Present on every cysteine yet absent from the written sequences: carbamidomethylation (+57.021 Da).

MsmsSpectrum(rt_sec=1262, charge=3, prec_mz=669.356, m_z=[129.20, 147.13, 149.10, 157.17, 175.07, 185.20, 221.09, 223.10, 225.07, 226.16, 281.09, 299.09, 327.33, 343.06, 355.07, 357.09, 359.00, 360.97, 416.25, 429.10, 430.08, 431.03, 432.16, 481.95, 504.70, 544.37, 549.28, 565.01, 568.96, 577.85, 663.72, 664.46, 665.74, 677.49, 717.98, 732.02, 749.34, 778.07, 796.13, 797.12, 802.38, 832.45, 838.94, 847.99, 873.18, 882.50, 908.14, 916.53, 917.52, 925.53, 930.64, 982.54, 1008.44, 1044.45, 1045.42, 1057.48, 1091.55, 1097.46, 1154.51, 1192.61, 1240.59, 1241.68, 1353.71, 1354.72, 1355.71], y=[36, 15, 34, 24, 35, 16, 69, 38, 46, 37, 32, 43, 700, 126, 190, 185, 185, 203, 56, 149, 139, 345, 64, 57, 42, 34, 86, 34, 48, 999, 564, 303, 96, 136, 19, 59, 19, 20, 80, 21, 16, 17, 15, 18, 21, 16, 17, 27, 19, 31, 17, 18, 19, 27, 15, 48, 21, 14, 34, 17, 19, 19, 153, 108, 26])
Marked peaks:
ion	m/z
a1	129.20
y1	175.07
b4^2+	221.09
b6^2+	327.33
y9-18^3+	343.06
y4	416.25
b9^2+	481.95
y5	544.37
precursor-18^3+	663.72
y12^2+	677.49
b13^2+	732.02
b14^2+	796.13
b16^2+	873.18
y17^2+	925.53
y9	1044.45
y9 isotope	1045.42
y11	1240.59
y12	1353.71
y12 isotope	1354.72
Candidate peptides:
1. RRGAPDLPVNQEEKPGSR | confident
Intensity explained: 38% | Cleavages seen: 9 of 17 | Taxon: Mus musculus | Precursor neutral mass: 2005.046 Da

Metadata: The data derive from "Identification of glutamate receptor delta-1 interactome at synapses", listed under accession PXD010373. The specimen is from Mus musculus. Experimental condition: strain: Swiss; material: brain synaptic membrane fraction; time: postnatal day 15; extract: immunoprecipitation, on-bead tryptic digest. The proteins underwent trypsin digestion. Peptides were fragmented with HCD and the spectra were recorded on Orbitrap Fusion Lumos. Fragment m/z values are accurate only to about 0.5.